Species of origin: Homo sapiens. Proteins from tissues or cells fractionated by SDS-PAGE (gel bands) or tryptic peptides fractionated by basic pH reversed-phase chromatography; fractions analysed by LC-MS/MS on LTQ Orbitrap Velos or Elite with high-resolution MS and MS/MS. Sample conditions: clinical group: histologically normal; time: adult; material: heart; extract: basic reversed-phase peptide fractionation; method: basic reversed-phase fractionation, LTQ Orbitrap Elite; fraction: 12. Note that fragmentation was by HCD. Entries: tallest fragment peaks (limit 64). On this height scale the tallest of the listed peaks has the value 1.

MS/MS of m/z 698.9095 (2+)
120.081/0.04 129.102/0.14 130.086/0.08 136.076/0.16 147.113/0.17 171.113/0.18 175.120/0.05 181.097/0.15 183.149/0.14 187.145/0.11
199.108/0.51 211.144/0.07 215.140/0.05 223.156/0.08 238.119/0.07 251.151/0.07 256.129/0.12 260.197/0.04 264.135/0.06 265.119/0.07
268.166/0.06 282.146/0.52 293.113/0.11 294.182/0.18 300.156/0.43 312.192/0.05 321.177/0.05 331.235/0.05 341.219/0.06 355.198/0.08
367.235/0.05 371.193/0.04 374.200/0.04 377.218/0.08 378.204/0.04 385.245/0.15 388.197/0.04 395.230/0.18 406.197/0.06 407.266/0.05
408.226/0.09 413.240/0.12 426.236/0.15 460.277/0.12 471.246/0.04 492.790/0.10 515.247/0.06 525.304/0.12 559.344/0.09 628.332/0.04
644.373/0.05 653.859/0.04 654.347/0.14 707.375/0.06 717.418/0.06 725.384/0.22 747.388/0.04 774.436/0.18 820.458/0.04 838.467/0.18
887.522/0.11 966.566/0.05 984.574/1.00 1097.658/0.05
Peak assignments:
129.10  y1-18
130.09  y1-17
147.11  y1
171.11  a2
181.10  b2-18
183.15  int(IP-28)
187.15  int(TI-28)
199.11  b2
211.14  int(IP)
215.14  int(TI)
260.20  y2
268.17  int(PLG)
282.15  b3-18
294.18  int(PTI-18)
300.16  b3
312.19  int(PTI)
331.24  y3
355.20  int(PLGS)
371.19  int(AVEA)
385.25  a4
395.23  b4-18
413.24  b4
426.24  int(PLGSA)
460.28  y4
492.79  y10^2
525.30  int(PLGSAV)
559.34  y5
717.42  y7
774.44  y8
820.46  b9-18
838.47  b9
887.52  y9
966.57  y10-18
984.57  y10
1097.66  y11
Proposed sequence: TPTIPLGSAVEAIK [0.99]
Mods: none
Molecular formula: C63H109N15O20
Neutral mass: 1395.804 Da
Residues whose order the peaks leave open: T1-P2, S8-A9